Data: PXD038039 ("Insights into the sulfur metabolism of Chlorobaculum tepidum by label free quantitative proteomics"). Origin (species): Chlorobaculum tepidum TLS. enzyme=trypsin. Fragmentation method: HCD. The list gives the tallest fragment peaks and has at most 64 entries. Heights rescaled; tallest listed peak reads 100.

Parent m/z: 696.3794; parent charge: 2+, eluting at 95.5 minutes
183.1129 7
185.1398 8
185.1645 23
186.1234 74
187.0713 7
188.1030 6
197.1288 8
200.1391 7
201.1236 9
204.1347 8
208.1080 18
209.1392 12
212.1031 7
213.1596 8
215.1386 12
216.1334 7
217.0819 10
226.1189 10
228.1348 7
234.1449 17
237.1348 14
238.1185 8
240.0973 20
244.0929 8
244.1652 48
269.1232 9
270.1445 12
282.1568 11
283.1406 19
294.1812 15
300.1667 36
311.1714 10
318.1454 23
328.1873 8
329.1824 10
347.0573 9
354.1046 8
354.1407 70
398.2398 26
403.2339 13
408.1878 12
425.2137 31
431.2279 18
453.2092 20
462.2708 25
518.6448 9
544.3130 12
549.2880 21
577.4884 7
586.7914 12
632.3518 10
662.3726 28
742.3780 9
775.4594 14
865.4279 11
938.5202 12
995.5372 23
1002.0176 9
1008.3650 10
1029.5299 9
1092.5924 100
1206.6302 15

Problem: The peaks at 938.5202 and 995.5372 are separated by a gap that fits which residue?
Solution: Taking the difference yields 57.0170, in agreement with glycine (G), residue mass 57.0215.

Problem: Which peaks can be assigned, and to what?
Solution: b2 186.1234, y2-H2O 216.1334, y2 234.1449, int NPG 269.1232, b3-H2O 282.1568, b3-NH3 283.1406, b3 300.1667, int PGY 318.1454, int PGYI 431.2279, int PGYIL 544.3130, y5 549.2880, y6 662.3726, y7 775.4594, y8 938.5202, y9 995.5372, y10 1092.5924, y11 1206.6302

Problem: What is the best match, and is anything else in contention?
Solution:
  GKNPGYILSEVSK 99%